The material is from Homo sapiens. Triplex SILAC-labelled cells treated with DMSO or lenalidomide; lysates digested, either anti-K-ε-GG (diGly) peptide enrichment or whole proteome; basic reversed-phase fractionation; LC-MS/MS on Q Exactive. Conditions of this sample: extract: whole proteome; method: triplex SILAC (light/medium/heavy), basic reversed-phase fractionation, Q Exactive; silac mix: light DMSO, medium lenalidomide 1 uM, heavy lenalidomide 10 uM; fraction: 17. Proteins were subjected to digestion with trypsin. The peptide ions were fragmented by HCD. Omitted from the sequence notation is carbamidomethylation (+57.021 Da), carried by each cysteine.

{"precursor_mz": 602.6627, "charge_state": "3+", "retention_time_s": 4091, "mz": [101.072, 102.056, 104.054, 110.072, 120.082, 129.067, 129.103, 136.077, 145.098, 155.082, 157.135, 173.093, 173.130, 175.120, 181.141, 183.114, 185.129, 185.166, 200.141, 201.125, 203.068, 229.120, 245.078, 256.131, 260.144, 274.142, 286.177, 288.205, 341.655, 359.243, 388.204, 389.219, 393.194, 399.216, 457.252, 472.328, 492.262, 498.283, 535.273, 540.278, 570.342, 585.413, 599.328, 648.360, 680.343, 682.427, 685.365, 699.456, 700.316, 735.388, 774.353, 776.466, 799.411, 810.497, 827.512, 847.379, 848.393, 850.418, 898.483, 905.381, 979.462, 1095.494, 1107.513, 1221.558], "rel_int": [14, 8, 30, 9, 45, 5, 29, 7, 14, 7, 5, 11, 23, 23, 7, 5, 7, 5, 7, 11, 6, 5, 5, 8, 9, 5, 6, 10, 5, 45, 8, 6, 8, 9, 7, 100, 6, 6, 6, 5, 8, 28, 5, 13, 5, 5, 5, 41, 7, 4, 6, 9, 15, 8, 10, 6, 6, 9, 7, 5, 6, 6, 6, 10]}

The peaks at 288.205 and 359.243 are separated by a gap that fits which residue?
The gap is 71.038, which matches alanine (A), residue mass 71.037.

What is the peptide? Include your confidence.
MKQFLSDEQNILALR
Confidence: 0.99
Close rivals: -

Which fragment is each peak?
y4 472.328
y3 359.243
F immonium 120.082
y6 699.456
M immonium 104.054
y5 585.413
y1 175.120
int(LS-CO) 173.130
Q immonium 101.072
b5 648.360
int(LS) 201.125
b10 1221.558
y2 288.205
y7 827.512
b2 260.144
b7 850.418
E immonium 102.056
b3 388.204
int(LA) 185.129
b4 535.273
b9 1107.513
int(QFL) 389.219
int(SD) 203.068
b8 979.462
int(DE) 245.078
y6-NH3 682.427
int(LA-CO) 157.135
int(LS-H2O) 183.114
b6 735.388

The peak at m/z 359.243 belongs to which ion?
The signal at m/z 359.243 corresponds to y3, namely the last 3 residues (ALR), charge 1+.

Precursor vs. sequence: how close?
That is an error of +8.7 ppm, since the calculated m/z is 602.6575.

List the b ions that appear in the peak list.
b2, b3, b4, b5, b6, b7, b8, b9 and b10.

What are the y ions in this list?
y1, y2, y3, y4, y5, y6 and y7.